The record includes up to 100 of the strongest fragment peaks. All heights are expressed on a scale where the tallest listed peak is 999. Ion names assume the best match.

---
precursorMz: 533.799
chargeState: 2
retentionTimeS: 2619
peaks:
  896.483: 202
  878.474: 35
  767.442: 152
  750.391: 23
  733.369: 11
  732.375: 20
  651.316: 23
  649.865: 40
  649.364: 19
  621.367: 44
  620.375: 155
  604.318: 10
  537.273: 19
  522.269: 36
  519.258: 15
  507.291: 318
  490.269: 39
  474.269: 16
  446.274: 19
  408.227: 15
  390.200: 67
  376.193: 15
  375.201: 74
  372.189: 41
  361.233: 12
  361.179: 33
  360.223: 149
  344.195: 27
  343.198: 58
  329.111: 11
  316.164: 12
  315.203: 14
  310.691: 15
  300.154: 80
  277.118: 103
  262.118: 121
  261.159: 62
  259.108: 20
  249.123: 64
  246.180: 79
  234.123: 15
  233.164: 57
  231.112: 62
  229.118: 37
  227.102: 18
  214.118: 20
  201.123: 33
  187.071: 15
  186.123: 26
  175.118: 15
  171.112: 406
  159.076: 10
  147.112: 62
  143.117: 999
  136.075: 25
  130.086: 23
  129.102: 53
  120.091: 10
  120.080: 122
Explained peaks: 143.117 is a2+; 171.112 is b2+; 507.291 is y4+; 896.483 is y7+; 620.375 is y5+; 767.442 is y6+; 360.223 is y3+; 120.080 is immonium F; 262.118 is int FN; 277.118 is int EF; 300.154 is b3+; 246.180 is y2+; 375.201 is int IFN; 390.200 is int EFI; 249.123 is int EF-CO; 147.112 is y1+; 261.159 is int FI; 343.198 is y3-NH3+; 233.164 is int FI-CO; 129.102 is y1-H2O+; 372.189 is int EFI-H2O; 490.269 is y4-NH3+; 229.118 is int VE; 522.269 is int FIFN; 878.474 is y7-H2O+; 201.123 is int VE-CO; 186.123 is int NV-CO; 130.086 is y1-NH3+; 259.108 is int EF-H2O; 214.118 is int NV; 474.269 is int IFNV; 234.123 is int FN-CO; 310.691 is y5++; 408.227 is int FIF
Suggested sequence: AVEFIFNVK
Posterior probability: 0.99
Mods: none | Chemical formula: C52H79N11O13 | Theoretical neutral mass: 1065.5859 Da | Explained intensity: 88% | Bonds covered: 7 of 8 | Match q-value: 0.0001 | Neutral mass: 1065.583 Da

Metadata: Cleavage enzyme: trypsin. These are HCD spectra acquired on Orbitrap Exploris 480.